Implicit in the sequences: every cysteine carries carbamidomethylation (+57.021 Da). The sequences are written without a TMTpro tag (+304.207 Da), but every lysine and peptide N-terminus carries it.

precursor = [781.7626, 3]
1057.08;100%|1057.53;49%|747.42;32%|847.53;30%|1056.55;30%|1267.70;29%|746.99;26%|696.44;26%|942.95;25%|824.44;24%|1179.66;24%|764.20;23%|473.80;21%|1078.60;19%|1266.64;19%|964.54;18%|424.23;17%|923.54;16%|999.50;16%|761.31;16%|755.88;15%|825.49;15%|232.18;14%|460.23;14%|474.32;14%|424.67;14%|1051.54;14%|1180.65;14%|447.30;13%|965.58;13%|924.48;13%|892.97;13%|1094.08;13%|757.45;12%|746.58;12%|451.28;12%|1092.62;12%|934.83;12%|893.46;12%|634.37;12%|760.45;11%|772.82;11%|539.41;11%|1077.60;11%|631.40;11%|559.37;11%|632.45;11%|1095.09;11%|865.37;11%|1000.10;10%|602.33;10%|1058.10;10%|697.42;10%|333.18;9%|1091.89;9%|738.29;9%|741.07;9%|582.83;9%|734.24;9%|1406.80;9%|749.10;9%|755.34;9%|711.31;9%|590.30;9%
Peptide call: AAPSFSVISGAQVQHVLDGR 99%
PTMs: only the fixed ones
Molecular formula: C97[13C]7H168N28[15N]2O31
Monoisotopic mass: 2342.2667 Da
Explained intensity: 36%
Bond coverage: 13 of 19
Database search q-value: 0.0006
From protein: Ornithine cyclodeaminase (KY5_3448c, A0A291QAB3)
Species: Streptomyces formicae
Neutral mass: 2342.266 Da
Residues whose order the peaks leave open: A1-A2, P3-S4, F5-S6, G10-A11, L17-D18, G19-R20
Matched peaks:
mz,ion
232.18,y2 +GR
460.23,y4 +LD
559.37,y5 +V
696.44,y6 +H
824.44,y7 +Q
923.54,y8 +V
1051.54,y9 +Q
1179.66,y11 +GA
590.30,y11++
1266.64,y12 +S
447.30,b2 +AA
631.40,b4 +PS
865.37,b6 +FS
964.54,b7 +V
1077.60,b8 +I
892.97,b15++
1056.55,b18++ +VLD
847.53,b6-H2O
602.33,b10-H2O++
760.45,b5-H2O or b13++
697.42,y6 isotope
825.49,y7 isotope
965.58,b7 isotope
1180.65,y11 isotope

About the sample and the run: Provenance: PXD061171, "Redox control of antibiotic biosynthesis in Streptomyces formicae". Sample origin: Streptomyces formicae. Peptides were produced with trypsin as the protease. MS instrument: Orbitrap Eclipse | fragmentation: CID. The fragment scans are low resolution (about ±0.5 m/z).